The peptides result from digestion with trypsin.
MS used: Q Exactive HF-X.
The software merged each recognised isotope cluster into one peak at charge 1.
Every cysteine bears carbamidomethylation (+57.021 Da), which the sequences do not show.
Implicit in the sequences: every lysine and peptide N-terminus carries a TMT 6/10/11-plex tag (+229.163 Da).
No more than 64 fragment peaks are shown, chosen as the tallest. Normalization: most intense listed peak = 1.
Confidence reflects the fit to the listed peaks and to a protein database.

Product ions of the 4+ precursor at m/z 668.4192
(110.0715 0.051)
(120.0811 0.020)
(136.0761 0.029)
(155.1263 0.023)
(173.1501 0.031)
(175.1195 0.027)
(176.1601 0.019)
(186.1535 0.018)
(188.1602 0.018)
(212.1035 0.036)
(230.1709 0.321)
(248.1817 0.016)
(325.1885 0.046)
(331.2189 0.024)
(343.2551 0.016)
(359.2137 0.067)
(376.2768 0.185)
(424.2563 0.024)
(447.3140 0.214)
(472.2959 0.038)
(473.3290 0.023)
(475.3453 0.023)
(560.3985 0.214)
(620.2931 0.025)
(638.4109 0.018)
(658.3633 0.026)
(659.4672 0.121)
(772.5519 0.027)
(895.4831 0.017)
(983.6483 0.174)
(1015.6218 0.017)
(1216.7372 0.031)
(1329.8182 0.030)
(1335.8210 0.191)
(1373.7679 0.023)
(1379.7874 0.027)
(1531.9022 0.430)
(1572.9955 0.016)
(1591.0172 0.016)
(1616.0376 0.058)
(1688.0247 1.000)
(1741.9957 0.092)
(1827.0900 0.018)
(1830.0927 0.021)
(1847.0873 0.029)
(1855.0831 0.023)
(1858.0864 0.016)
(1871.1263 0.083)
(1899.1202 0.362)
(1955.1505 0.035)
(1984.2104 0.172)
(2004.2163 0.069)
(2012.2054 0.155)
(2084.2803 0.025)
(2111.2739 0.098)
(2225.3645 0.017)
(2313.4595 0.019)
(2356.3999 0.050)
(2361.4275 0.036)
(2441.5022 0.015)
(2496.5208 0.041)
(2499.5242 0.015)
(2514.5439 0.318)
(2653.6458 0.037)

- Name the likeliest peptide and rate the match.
  ELGEKLSKDPNIVIAK
Posterior probability: 99%

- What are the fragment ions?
  212.10 is internal-PN; 230.17 is intact tag; 325.19 is internal-PNI; 331.22 is a1; 359.21 is b1; 376.28 is y1; 424.26 is internal-PNIV; 447.31 is y2; 472.30 is b2; 560.40 is y3; 658.36 is b4; 659.47 is y4; 772.55 is y5; 983.65 is y7; 1015.62 is b5; 1573.00 is b8; 1688.02 is b9; 1871.13 is a11; 1899.12 is b11; 1984.21 is a12; 2012.21 is b12; 2111.27 is b13

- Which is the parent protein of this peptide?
  Protein disulfide-isomerase A3 (PDIA3, P30101), residues 418 to 433.

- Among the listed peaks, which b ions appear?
  b1, b2, b4, b5, b8, b9, b11, b12 and b13.

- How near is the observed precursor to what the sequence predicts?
  Using the theoretical m/z of 668.4198, one obtains an error of -1.0 ppm.